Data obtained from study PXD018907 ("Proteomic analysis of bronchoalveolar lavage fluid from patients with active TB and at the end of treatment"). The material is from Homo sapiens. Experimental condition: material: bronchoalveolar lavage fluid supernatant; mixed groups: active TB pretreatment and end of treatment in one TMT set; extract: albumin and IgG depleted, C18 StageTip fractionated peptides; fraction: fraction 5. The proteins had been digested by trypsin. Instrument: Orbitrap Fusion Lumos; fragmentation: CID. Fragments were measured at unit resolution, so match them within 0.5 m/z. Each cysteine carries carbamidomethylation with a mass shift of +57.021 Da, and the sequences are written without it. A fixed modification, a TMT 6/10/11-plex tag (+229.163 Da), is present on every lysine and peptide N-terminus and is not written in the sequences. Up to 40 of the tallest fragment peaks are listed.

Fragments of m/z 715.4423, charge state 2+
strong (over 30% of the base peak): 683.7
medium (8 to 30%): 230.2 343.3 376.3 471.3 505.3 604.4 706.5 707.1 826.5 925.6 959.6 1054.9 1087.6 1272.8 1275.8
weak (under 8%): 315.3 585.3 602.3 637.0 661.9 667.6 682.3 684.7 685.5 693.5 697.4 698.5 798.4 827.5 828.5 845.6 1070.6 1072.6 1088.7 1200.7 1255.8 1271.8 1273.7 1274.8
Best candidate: IQNQIVEK
P(correct): 99%
Modified residues: only the fixed ones | Formula: C58[13C]8H114N14[15N]2O18 | Calculated monoisotopic mass: 1428.8706 Da | Precursor mass error: -0.4 ppm | Bonds covered: 6 of 7 | Source protein: Aldehyde dehydrogenase, dimeric NADP-preferring (ALDH3A1, P30838) | Location: 256-263 | Organism: Homo sapiens | Observed mass: 1428.870 Da | Residues whose order the peaks leave open: Q4-I5
Peak labels:
- 376.3: y1+
- 505.3: y2+
- 604.4: y3+
- 845.6: y5+
- 959.6: y6+
- 1087.6: y7+
- 343.3: b1+
- 471.3: b2+
- 585.3: b3+
- 826.5: b5+
- 925.6: b6+
- 828.5: y5-NH3+
- 1070.6: y7-NH3+
- 315.3: a1+
- 685.5: a4+
- 798.4: a5+
- 706.5: prec-H2O++
- 1088.7: y7+ M+1